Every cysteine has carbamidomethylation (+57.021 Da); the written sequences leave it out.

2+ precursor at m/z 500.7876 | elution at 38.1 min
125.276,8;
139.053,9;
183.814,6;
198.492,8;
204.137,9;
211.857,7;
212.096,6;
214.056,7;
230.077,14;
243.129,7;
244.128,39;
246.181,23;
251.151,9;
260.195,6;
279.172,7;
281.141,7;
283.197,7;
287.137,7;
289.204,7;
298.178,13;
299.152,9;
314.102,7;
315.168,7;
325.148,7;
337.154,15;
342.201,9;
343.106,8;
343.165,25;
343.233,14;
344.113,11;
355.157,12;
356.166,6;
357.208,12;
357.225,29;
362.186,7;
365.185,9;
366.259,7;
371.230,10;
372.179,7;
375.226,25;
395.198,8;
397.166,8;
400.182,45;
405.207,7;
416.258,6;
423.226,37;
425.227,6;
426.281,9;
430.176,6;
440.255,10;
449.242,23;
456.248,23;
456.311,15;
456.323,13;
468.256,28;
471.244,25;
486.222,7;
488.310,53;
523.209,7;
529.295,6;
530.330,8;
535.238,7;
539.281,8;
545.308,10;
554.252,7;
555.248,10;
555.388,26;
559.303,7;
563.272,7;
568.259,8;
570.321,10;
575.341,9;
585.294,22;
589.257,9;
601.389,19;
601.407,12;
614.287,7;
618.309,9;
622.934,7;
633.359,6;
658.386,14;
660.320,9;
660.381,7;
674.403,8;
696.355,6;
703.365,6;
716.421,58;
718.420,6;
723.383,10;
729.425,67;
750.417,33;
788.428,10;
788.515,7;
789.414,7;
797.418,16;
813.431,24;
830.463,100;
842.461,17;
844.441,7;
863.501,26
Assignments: -
Putative peptide: unknown

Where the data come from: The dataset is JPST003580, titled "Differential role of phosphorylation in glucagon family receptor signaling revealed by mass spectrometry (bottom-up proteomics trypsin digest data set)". Material from Homo sapiens was analysed. Sample conditions: strain: FreeStyle 293-F; material: cells; treatment: vehicle (DMSO); time: 10 min. Digestion of the proteins employed trypsin.